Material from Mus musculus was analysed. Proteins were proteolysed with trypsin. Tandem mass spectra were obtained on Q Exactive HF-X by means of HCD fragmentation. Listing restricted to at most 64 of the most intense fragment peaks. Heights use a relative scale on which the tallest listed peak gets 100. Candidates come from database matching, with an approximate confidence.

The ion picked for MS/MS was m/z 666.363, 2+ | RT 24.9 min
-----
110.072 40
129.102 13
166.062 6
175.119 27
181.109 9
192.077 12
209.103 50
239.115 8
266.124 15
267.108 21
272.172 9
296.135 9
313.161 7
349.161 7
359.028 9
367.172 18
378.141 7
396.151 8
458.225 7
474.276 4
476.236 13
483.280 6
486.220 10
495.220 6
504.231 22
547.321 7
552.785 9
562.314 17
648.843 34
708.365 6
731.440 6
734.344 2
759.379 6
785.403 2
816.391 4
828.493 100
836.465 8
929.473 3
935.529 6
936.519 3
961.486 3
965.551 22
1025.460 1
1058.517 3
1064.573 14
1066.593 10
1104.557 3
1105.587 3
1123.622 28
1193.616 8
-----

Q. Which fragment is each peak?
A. 175.119 [y1 +R], 547.321 [y5], 731.440 [y7 +AI], 828.493 [y8 +P], 965.551 [y9 +H], 483.280 [y9^2], 1066.593 [y10 +T], 1123.622 [y11 +G], 562.314 [y11^2], 209.103 [b2 +AH], 266.124 [b3 +G], 367.172 [b4 +T], 504.231 [b5 +H], 785.403 [b8 +PAI], 474.276 [y9-H2O^2], 349.161 [b4-H2O], 486.220 [b5-H2O], 181.109 [a2], 476.236 [a5], 239.115 [internal-TH], 296.135 [internal-HGT], 110.072 [immonium H]

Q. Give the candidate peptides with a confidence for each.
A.
1. AHGTHPAISTLAR [0.99]
Further peaks fit a co-eluting peptide: HEEVKELYQR (2+), giving 267.108 [b2], 396.151 [b3], 495.220 [b4], 708.365 [y5], 836.465 [y6], 935.529 [y7], 1064.573 [y8], 1193.616 [y9]